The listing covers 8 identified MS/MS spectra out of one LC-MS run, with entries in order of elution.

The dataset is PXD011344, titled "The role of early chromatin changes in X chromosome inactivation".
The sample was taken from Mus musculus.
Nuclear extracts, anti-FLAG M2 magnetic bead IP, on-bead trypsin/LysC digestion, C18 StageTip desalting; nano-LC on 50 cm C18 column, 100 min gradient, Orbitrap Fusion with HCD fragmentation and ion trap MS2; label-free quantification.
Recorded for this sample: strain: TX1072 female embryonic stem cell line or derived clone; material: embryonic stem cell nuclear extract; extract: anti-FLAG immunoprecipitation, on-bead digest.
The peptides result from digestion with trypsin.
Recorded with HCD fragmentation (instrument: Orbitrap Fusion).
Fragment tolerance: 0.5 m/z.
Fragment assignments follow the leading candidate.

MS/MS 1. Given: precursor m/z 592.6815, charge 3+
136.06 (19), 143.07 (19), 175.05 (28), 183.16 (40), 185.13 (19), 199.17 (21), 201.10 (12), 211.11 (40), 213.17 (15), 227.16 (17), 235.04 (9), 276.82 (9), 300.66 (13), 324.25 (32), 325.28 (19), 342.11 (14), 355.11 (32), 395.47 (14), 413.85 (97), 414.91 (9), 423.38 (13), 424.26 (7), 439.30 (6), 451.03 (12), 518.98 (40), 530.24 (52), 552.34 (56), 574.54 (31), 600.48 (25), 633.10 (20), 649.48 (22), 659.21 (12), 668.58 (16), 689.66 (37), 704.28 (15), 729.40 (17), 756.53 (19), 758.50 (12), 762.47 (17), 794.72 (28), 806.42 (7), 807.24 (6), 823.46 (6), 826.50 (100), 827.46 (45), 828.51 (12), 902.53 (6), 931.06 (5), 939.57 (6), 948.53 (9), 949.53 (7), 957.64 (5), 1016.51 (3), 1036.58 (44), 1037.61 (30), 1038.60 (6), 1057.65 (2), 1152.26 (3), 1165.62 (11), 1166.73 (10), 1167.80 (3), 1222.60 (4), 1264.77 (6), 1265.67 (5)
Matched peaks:
175.05 → y1
300.66 → y5(2+)
413.85 → y7(2+)
518.98 → y9(2+)
530.24 → y14(3+)
574.54 → y10-H2O(2+)
600.48 → y5
633.10 → y11(2+)
689.66 → y12(2+)
729.40 → y6
794.72 → y14(2+)
826.50 → y7
827.46 → y7 iso1
939.57 → y8
1036.58 → y9
1037.61 → y9 iso1
1165.62 → y10
1166.73 → y10 iso1
1264.77 → y11
1265.67 → y11 iso1
ID: STPLLVEPLPESPLKR (99%)
Elemental formula: C81H138N20O24
Theoretical neutral mass: 1775.0193 Da
Matched intensity: 50%
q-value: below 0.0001

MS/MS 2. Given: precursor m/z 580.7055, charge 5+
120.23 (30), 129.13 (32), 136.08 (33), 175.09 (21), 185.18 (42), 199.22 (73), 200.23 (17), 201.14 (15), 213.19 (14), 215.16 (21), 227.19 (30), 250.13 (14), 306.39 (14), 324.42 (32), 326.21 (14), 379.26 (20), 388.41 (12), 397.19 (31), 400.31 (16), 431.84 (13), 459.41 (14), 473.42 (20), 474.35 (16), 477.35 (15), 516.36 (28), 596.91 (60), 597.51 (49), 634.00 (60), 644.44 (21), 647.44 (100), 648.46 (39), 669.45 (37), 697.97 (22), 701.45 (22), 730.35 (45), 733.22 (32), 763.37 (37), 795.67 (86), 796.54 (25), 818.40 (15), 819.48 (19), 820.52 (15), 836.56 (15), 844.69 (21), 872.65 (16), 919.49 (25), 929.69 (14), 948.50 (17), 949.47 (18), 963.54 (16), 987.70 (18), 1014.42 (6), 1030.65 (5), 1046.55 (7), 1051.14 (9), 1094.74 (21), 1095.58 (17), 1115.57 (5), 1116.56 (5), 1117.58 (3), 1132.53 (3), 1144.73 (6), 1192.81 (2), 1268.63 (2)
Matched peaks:
120.23 → imm. F
136.08 → imm. Y
175.09 → y1
199.22 → a2
215.16 → y2-NH3
227.19 → b2
306.39 → y5(2+)
400.31 → y7(2+) or b8(2+)
516.36 → b5
701.45 → y18(3+) or b19(3+)
730.35 → y19(3+) or b20(3+)
763.37 → y20(3+)
795.67 → y21(3+)
836.56 → y14(2+)
844.69 → y22(3+)
929.69 → y16(2+) or y25(3+)
1051.14 → y18(2+) or b19(2+)
1094.74 → y19(2+) or b20(2+)
1192.81 → y21(2+)
ID: LLAAFPVSKDDAPERLYVDSTHELGR (90%)
Elemental formula: C129H203N35O41
Theoretical neutral mass: 2898.4876 Da
Matched intensity: 35%
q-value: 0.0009

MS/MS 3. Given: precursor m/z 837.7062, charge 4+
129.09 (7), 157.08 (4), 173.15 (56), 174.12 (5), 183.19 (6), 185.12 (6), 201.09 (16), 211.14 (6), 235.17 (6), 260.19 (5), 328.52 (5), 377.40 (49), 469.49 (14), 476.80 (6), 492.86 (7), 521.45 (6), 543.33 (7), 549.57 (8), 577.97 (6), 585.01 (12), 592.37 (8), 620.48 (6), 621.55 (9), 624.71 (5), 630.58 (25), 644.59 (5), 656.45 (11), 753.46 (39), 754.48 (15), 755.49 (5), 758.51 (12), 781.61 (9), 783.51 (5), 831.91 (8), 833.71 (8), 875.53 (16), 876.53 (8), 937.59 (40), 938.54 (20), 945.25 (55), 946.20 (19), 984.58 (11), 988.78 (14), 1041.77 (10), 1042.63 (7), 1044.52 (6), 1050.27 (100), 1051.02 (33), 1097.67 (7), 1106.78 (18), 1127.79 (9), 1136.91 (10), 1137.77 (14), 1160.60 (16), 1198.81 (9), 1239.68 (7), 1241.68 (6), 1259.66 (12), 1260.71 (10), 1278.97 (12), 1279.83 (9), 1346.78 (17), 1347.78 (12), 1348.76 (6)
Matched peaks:
157.08 → y1-H2O
173.15 → a2
183.19 → b2-H2O
201.09 → b2
377.40 → y7(2+)
469.49 → y9(2+)
621.55 → b12-H2O(2+)
630.58 → b12(2+) or y18(3+)
656.45 → y6
753.46 → y7
754.48 → y7 iso1
758.51 → y22(3+)
781.61 → y15(2+)
937.59 → y9
938.54 → y9 iso1
945.25 → y18(2+)
988.78 → y19(2+)
1050.27 → b20(2+)
1136.91 → y22(2+)
1160.60 → y11-H2O
1241.68 → b12-H2O
1259.66 → b12
1260.71 → b12 iso1
1278.97 → y25(2+)
1346.78 → y13
1347.78 → y13 iso1
ID: TVPLFPHPSVPSLSPTESKPALQPSPPTSPVR (90%)
Elemental formula: C153H243N39O45
Theoretical neutral mass: 3346.7925 Da
Matched intensity: 64%
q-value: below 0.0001

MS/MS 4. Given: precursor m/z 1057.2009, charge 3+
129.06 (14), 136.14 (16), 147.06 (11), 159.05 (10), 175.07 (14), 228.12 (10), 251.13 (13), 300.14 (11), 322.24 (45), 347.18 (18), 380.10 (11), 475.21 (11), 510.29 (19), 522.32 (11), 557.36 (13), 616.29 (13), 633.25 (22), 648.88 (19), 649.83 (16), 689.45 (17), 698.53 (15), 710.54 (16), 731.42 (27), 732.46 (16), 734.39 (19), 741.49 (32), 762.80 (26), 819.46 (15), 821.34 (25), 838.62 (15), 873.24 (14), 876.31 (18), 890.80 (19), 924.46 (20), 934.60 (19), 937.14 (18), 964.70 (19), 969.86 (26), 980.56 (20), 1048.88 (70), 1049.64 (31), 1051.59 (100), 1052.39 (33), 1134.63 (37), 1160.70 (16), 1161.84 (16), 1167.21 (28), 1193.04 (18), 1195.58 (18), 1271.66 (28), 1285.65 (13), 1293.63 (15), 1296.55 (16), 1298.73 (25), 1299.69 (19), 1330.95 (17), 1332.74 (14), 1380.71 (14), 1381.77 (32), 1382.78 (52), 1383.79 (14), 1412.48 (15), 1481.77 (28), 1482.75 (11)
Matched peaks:
129.06 → y1-H2O
136.14 → imm. Y
147.06 → y1
159.05 → imm. W
228.12 → y2-H2O
347.18 → y3
510.29 → y4
648.88 → b11(2+)
698.53 → b12(2+)
710.54 → y12(2+)
734.39 → y6-NH3
762.80 → b13(2+)
819.46 → b14(2+)
821.34 → y7-NH3
838.62 → y7
876.31 → b15(2+)
924.46 → y24(3+)
1051.59 → precursor-H2O(3+)
1195.58 → y10
1296.55 → b11
1330.95 → b23(2+)
1332.74 → y11
1412.48 → b24(2+)
ID: GRWPGSSLYYEVEILSHDNKSQLYTVK (90%)
Elemental formula: C144H217N37O44
Theoretical neutral mass: 3168.5880 Da
Matched intensity: 34%
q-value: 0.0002

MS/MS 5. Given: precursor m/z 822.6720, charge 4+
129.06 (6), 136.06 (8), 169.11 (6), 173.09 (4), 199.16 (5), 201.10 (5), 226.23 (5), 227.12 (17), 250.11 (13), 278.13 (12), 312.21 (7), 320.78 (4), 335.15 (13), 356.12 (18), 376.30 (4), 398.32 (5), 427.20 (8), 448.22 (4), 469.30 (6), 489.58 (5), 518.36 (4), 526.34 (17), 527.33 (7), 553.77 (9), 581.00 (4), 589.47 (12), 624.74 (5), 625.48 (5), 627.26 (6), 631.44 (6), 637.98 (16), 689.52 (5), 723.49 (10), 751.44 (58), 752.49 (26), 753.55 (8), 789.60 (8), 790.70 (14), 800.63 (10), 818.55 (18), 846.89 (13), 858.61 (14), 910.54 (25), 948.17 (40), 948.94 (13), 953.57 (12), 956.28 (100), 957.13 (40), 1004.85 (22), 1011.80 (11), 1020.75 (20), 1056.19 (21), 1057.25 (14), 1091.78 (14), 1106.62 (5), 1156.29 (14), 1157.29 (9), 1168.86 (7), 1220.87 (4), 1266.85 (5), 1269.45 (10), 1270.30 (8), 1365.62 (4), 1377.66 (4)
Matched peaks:
136.06 → imm. Y
312.21 → b6(2+)
376.30 → b7(2+)
398.32 → b3
469.30 → b4
489.58 → b9(2+)
518.36 → y4
526.34 → b5
527.33 → b5 iso1
553.77 → b10(2+)
589.47 → b11(2+)
631.44 → y5
637.98 → y17(3+)
689.52 → b13(2+)
723.49 → a7
751.44 → b7
752.49 → b7 iso1
800.63 → y14(2+)
818.55 → precursor-H2O(4+)
846.89 → y23(3+)
858.61 → y7
956.28 → y17(2+)
1020.75 → y18(2+)
1056.19 → y19(2+)
1091.78 → y20(2+)
1106.62 → b10
1156.29 → y21(2+)
1220.87 → y22(2+)
1269.45 → y23(2+)
1365.62 → y12
1377.66 → b13
ID: RIQAGPQPEEAAEPVDFSSSYLGQVLNTRK (99%)
Elemental formula: C143H227N41O48
Theoretical neutral mass: 3286.6582 Da
Matched intensity: 55%
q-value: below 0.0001

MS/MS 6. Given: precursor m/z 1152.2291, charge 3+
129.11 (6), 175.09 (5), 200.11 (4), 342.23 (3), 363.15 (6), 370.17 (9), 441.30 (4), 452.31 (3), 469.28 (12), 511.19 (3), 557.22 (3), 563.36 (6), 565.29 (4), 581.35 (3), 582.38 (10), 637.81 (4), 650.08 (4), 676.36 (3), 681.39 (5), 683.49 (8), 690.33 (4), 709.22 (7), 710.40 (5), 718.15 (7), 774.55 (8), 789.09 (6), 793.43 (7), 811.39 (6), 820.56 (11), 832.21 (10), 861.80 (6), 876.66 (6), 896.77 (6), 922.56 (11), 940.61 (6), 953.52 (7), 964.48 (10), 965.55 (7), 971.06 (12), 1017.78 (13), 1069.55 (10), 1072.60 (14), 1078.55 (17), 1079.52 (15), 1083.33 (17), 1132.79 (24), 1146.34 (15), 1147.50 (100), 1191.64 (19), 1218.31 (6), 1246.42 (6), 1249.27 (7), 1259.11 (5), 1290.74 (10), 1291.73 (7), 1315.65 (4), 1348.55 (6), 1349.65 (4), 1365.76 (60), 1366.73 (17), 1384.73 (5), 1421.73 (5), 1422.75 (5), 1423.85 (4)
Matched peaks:
175.09 → y1
200.11 → b2
363.15 → y3
511.19 → b5-NH3
563.36 → y5
676.36 → y6
774.55 → b13(2+)
832.21 → b14(2+) or y15(2+)
964.48 → y9
965.55 → y9 iso1
1017.78 → b17(2+)
1078.55 → y10
1083.33 → b18(2+)
1132.79 → b19(2+)
1146.34 → precursor-H2O(3+)
1147.50 → y20-H2O(2+)
1191.64 → y11
1246.42 → b21(2+)
1290.74 → y12
1291.73 → y12 iso1
1421.73 → y13
1422.75 → y13 iso1
ID: AQQEAERENSKYLDEELMVLNSNSISLTSR (90%)
Elemental formula: C143H236N42O55S
Theoretical neutral mass: 3453.6682 Da
Matched intensity: 47%
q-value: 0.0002

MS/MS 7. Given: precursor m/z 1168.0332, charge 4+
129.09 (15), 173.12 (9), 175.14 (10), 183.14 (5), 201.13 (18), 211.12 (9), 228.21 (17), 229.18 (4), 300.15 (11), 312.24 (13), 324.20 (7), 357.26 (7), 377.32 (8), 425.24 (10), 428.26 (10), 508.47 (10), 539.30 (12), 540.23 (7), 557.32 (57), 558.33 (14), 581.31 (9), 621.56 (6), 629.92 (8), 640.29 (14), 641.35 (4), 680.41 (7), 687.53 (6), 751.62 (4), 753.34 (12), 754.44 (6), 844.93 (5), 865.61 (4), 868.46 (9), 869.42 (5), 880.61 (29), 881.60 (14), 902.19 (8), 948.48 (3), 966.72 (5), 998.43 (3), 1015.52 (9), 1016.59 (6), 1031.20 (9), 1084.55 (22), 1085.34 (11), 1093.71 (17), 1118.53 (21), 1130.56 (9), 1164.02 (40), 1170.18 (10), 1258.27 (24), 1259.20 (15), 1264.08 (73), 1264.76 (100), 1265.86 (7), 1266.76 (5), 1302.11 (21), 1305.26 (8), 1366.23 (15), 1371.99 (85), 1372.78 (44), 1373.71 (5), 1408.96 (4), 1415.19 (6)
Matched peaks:
173.12 → a2
175.14 → y1
183.14 → b2-H2O
201.13 → b2
300.15 → b3
312.24 → y2
377.32 → y6(2+)
425.24 → y3
428.26 → b4
508.47 → y8(2+)
539.30 → b5-H2O
557.32 → b5
558.33 → b5 iso1
629.92 → y10(2+)
640.29 → y5
641.35 → y5 iso1
687.53 → y11(2+)
753.34 → y6
754.44 → y6 iso1
844.93 → y14(2+)
868.46 → y7
869.42 → y7 iso1
880.61 → b8
881.60 → b8 iso1
902.19 → y16(2+)
966.72 → y17(2+)
1015.52 → y8
1016.59 → y8 iso1
1031.20 → y18(2+)
1084.55 → b19(2+) or y27(3+)
1130.56 → y9
1170.18 → y20(2+)
1264.08 → y32(3+)
1305.26 → b22(2+)
1371.99 → y35(3+)
ID: TVVKEPLLPPDDDTRDNVYYYDEEGGGEEDQDFDLSQLHR (99%)
Elemental formula: C202H298N52O76
Theoretical neutral mass: 4668.1052 Da
Matched intensity: 55%
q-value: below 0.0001

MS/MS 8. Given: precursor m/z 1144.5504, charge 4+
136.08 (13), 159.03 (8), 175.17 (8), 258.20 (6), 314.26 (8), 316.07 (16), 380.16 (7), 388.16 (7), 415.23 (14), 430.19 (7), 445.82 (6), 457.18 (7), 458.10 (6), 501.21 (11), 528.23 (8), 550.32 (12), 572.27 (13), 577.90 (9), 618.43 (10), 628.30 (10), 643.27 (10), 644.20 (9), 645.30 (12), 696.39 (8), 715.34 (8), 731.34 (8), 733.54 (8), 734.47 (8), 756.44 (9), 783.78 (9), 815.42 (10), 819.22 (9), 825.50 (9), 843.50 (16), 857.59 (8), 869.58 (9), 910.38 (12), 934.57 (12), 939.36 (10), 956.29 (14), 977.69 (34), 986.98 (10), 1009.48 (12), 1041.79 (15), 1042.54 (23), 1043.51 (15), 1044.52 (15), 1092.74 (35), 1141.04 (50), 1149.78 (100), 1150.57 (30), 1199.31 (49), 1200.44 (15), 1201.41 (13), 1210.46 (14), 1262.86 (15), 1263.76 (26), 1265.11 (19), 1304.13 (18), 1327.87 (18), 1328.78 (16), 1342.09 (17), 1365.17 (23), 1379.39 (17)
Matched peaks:
136.08 → imm. Y
175.17 → y1
258.20 → y2-H2O
316.07 → b2
415.23 → b3
445.82 → y7(2+)
528.23 → b4
577.90 → y9(2+)
643.27 → b5
815.42 → a7
819.22 → y14(2+)
825.50 → b7-H2O
843.50 → b7
869.58 → y15(2+)
977.69 → y17(2+)
1009.48 → b9-H2O
1092.74 → y19(2+)
1141.04 → y30(3+)
1149.78 → y20(2+)
1199.31 → y21(2+)
1327.87 → y23(2+)
1379.39 → y24(2+)
ID: WEVLDSLLAQYGTVENCEQVNTESETAVVNVTYSNREQTR (99%)
Elemental formula: C194H304N54O72S
Theoretical neutral mass: 4574.1507 Da
Matched intensity: 46%
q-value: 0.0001